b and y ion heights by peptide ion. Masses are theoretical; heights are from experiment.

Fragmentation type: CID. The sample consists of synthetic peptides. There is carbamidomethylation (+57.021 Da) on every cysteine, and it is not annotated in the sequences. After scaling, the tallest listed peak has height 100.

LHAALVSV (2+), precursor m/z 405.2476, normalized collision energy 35
118.086 = 5 [y1]
205.118 = 60 [y2]
251.150 = 1 [b2]
303.192 = 1 [b6++]
304.187 = 9 [y3]
346.708 = 15 [b7++]
393.224 = 2 [b4]
417.271 = 1 [y4]
506.309 = 13 [b5]
605.377 = 100 [b6]
692.409 = 49 [b7]

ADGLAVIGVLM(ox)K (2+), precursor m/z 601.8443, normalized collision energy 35
244.093 = 5 [b3]
294.148 = 6 [y2]
357.177 = 12 [b4]
407.232 = 18 [y3]
428.214 = 15 [b5]
506.301 = 22 [y4]
527.282 = 41 [b6]
563.322 = 100 [y5]
566.326 = 1 [y11++]
640.366 = 54 [b7]
676.406 = 82 [y6]
697.388 = 15 [b8]
775.475 = 47 [y7]
796.456 = 14 [b9]
846.512 = 53 [y8]
909.540 = 7 [b10]
959.596 = 1 [y9]
1016.617 = 3 [y10]
1056.576 = 11 [b11]

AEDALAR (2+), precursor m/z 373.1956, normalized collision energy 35
175.119 = 17 [y1]
201.087 = 47 [b2]
246.156 = 10 [y2]
273.156 = 1 [y5++]
316.114 = 11 [b3]
337.677 = 7 [y6++]
359.240 = 17 [y3]
387.151 = 7 [b4]
430.277 = 14 [y4]
500.235 = 6 [b5]
545.304 = 100 [y5]
571.272 = 4 [b6]
674.347 = 1 [y6]

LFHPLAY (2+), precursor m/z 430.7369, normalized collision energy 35
182.081 = 57 [y1]
253.118 = 17 [y2]
261.160 = 2 [b2]
340.200 = 7 [b6++]
398.219 = 20 [b3]
463.255 = 18 [y4]
600.314 = 5 [y5]
608.355 = 21 [b5]
679.393 = 100 [b6]
747.382 = 3 [y6]

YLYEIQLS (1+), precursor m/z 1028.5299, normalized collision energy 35
569.261 = 6 [b4]
682.345 = 17 [b5]
752.383 = 3 [y6]
810.403 = 26 [b6]
923.487 = 100 [b7]

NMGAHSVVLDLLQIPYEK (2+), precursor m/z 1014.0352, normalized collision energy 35
439.219 = 4 [y3]
511.208 = 9 [b5]
512.748 = 1 [b10++]
536.271 = 100 [y4]
569.290 = 2 [b11++]
598.240 = 9 [b6]
625.832 = 2 [b12++]
649.356 = 17 [y5]
689.861 = 2 [b13++]
697.309 = 14 [b7]
746.403 = 2 [b14++]
758.935 = 3 [y13++]
777.414 = 13 [y6]
794.929 = 2 [b15++]
796.377 = 18 [b8]
827.464 = 17 [y14++]
862.983 = 3 [y15++]
876.461 = 1 [b16++]
890.498 = 21 [y7]
891.493 = 13 [y16++]
909.461 = 18 [b9]
940.982 = 4 [b17++]
957.014 = 11 [y17++]
1003.582 = 19 [y8]
1024.488 = 13 [b10]
1118.609 = 25 [y9]
1137.572 = 16 [b11]
1231.693 = 31 [y10]
1250.656 = 20 [b12]
1330.762 = 40 [y11]
1378.715 = 32 [b13]
1429.830 = 14 [y12]
1491.799 = 87 [b14]
1516.862 = 21 [y13]
1653.921 = 5 [y14]
1751.915 = 1 [b16]
1781.980 = 1 [y16]
1880.958 = 1 [b17]

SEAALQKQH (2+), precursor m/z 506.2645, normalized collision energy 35
156.077 = 24 [y1]
217.082 = 37 [b2]
284.135 = 6 [y2]
288.119 = 36 [b3]
327.190 = 13 [y5++]
359.156 = 23 [b4]
362.709 = 19 [y6++]
398.227 = 100 [y7++]
412.230 = 29 [y3]
428.730 = 4 [b8++]
462.749 = 9 [y8++]
472.240 = 14 [b5]
540.289 = 36 [y4]
600.299 = 6 [b6]
653.373 = 56 [y5]
724.410 = 29 [y6]
728.394 = 6 [b7]
795.447 = 32 [y7]
856.452 = 50 [b8]

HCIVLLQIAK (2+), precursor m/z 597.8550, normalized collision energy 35
218.150 = 7 [y2]
298.097 = 46 [b2]
331.234 = 8 [y3]
368.712 = 6 [b6++]
392.768 = 17 [y7++]
411.181 = 13 [b3]
432.742 = 4 [b7++]
459.293 = 10 [y4]
489.284 = 4 [b8++]
510.249 = 16 [b4]
524.802 = 1 [b9++]
529.326 = 12 [y9++]
572.377 = 14 [y5]
623.333 = 18 [b5]
685.461 = 24 [y6]
736.417 = 14 [b6]
784.529 = 58 [y7]
864.476 = 27 [b7]
897.613 = 100 [y8]
977.560 = 18 [b8]
1048.597 = 14 [b9]
1057.644 = 59 [y9]

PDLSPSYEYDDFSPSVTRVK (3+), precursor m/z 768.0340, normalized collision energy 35
326.171 = 5 [b3]
393.745 = 7 [y7++]
413.203 = 7 [b4]
437.261 = 1 [y8++]
503.330 = 2 [y4]
510.795 = 6 [y9++]
568.309 = 4 [y10++]
602.398 = 3 [y5]
689.430 = 2 [y6]
707.354 = 2 [y12++]
760.351 = 2 [b7]
786.483 = 10 [y7]
853.407 = 3 [y14++]
873.515 = 4 [y8]
889.394 = 2 [b8]
896.923 = 5 [y15++]
945.449 = 100 [y16++]
988.965 = 45 [y17++]
1020.584 = 4 [y9]
1045.507 = 40 [y18++]
1052.457 = 1 [b9]
1078.495 = 2 [b19++]
1103.021 = 15 [y19++]
1135.611 = 2 [y10]
1167.484 = 1 [b10]
1282.511 = 4 [b11]

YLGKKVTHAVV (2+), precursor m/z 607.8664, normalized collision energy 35
277.155 = 5 [b2]
425.251 = 2 [y4]
462.271 = 2 [b4]
464.274 = 3 [b8++]
469.793 = 8 [y9++]
499.793 = 25 [b9++]
526.298 = 5 [y5]
549.327 = 100 [b10++]
590.366 = 12 [b5]
625.367 = 2 [y6]
689.434 = 3 [b6]
753.462 = 4 [y7]
790.482 = 1 [b7]
927.541 = 3 [b8]
938.578 = 5 [y9]
998.578 = 2 [b9]

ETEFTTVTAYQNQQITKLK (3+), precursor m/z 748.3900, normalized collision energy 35
360.140 = 1 [b3]
489.340 = 8 [y4]
550.825 = 2 [y9++]
632.356 = 7 [y10++]
667.875 = 13 [y11++]
709.304 = 2 [b6]
718.399 = 60 [y12++]
730.482 = 52 [y6]
767.933 = 41 [y13++]
818.457 = 84 [y14++]
868.981 = 100 [y15++]
942.515 = 37 [y16++]
1007.036 = 19 [y17++]

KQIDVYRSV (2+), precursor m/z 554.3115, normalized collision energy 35
205.118 = 6 [y2]
257.161 = 9 [b2]
361.219 = 9 [y3]
370.245 = 11 [b3]
426.235 = 1 [y7++]
452.256 = 17 [b7++]
485.272 = 25 [b4]
490.264 = 8 [y8++]
495.772 = 18 [b8++]
524.283 = 41 [y4]
584.340 = 8 [b5]
623.351 = 48 [y5]
738.378 = 59 [y6]
747.404 = 4 [b6]
851.462 = 100 [y7]
979.521 = 89 [y8]
990.537 = 1 [b8]

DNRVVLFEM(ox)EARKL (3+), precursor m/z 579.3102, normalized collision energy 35
244.171 = 3 [y4++]
260.197 = 7 [y2]
349.203 = 3 [b6++]
382.210 = 20 [y6++]
386.178 = 10 [b3]
416.298 = 10 [y3]
422.737 = 3 [b7++]
446.731 = 7 [y7++]
485.247 = 20 [b4]
487.335 = 23 [y4]
520.266 = 100 [y8++]
560.776 = 30 [b9++]
584.315 = 13 [b5]
616.378 = 20 [y5]
626.342 = 7 [y10++]
675.876 = 7 [y11++]
697.399 = 43 [b6]
738.867 = 23 [b12++]
753.927 = 10 [y12++]
763.413 = 27 [y6]
802.914 = 20 [b13++]
844.468 = 27 [b7]
892.456 = 13 [y7]
973.510 = 20 [b8]

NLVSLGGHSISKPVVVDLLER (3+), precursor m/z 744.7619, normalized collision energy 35
228.134 = 3 [b2]
327.203 = 8 [b3]
414.235 = 2 [b4]
520.311 = 8 [y9++]
527.319 = 1 [b5]
530.330 = 10 [y4]
584.340 = 3 [b6]
597.336 = 3 [b12++]
627.874 = 3 [y11++]
645.357 = 8 [y5]
684.417 = 2 [y12++]
695.396 = 3 [b14++]
727.932 = 5 [y13++]
778.421 = 2 [b8]
796.462 = 3 [y14++]
824.973 = 9 [y15++]
843.493 = 11 [y7]
851.978 = 9 [b17++]
853.483 = 43 [y16++]
865.453 = 2 [b9]
908.520 = 1 [b18++]
910.025 = 18 [y17++]
942.562 = 3 [y8]
953.541 = 100 [y18++]
965.062 = 1 [b19++]
978.537 = 6 [b10]
1003.076 = 79 [y19++]
1029.583 = 2 [b20++]
1039.615 = 23 [y9]
1059.618 = 2 [y20++]
1065.569 = 5 [b11]
1193.664 = 8 [b12]
1254.742 = 1 [y11]